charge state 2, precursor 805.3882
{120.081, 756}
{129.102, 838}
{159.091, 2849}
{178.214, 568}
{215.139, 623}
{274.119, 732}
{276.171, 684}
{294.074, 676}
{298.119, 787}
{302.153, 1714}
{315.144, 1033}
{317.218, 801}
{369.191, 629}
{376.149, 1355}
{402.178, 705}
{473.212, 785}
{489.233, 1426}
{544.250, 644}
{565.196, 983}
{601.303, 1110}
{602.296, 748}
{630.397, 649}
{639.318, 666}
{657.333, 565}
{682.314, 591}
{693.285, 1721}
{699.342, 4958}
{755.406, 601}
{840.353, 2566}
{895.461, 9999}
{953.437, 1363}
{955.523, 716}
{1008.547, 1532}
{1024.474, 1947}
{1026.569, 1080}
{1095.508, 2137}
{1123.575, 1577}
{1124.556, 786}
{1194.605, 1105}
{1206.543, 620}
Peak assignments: 294.074 is y2 | 565.196 is y5 | 693.285 is y6 | 840.353 is y7 | 953.437 is y8 | 1024.474 is y9 | 1095.508 is y10 | 657.333 is b6 | 1206.543 is y11-NH3 | 369.191 is b3-H2O | 639.318 is b6-H2O | 402.178 is int. SWQ | 473.212 is int. SWQA | 120.081 is imm(F) | 159.091 is imm(W)
ID: ISWQAAIFKVGDDC[Carbamidomethyl] - 0.99
Mods: carbamidomethylation on C14
Elemental formula: C72H108N18O22S
Monoisotopic mass: 1608.7606 Da
Intensity explained: 34%
Backbone bonds with an ion: 7 of 13
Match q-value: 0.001
Measured neutral mass: 1608.762 Da
Cleavage: one end was not made by the enzyme
Order not fixed by the main ion series: I1-Q4, V10-D12, D13-C14

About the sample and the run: Sample conditions: run type: standard; material: synthetic tryptic peptide pool. Precursors were fragmented using HCD; instrument: Orbitrap Fusion ETD. Sample: chemically synthesised peptides.